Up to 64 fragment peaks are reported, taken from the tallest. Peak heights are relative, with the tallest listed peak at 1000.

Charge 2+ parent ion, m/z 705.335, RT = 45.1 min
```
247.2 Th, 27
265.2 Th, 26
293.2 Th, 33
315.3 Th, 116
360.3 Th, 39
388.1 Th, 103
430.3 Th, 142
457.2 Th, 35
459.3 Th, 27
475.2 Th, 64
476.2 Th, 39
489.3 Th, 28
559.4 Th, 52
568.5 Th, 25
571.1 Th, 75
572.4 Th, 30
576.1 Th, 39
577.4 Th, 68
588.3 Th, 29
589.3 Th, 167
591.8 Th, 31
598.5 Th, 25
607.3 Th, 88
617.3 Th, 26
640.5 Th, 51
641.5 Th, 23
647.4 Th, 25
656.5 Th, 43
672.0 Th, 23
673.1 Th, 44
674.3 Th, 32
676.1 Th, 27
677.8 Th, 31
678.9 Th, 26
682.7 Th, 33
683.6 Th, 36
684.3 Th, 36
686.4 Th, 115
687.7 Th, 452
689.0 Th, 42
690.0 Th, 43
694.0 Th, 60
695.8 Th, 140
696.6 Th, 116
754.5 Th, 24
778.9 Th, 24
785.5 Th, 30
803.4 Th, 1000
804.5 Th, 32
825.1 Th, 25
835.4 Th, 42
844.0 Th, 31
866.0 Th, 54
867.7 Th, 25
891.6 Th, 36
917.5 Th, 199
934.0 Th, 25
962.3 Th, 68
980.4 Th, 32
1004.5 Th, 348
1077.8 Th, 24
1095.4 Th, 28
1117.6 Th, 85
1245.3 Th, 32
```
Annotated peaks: 315.3 y3 +PAK, 430.3 y4 +D, 577.4 y5 +F, 803.4 y7 +PE, 917.5 y8 +N, 459.3 y8++, 1004.5 y9 +S, 1117.6 y10 +I, 293.2 b2 +EY, 607.3 b5 +ISN, 980.4 b8 +PEF, 785.5 y7-H2O, 475.2 b4-H2O, 589.3 b5-H2O, 686.4 b6-H2O, 265.2 a2, 804.5 y7 M+1
Top candidate: EYISNPEFDPAK, 99%
Modifications: none
Bond coverage: 7 of 11
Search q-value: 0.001
Order taken from the database: E1-Y2, P6-E7, P10-K12

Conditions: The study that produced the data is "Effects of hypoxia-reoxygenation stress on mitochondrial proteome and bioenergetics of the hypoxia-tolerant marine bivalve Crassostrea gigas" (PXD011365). Biological source: Magallana gigas. Sample details: material: gill mitochondria. Digestion: trypsin. Ion dissociation was performed by CID. Low-resolution MS/MS; allow 0.5 m/z on fragment masses.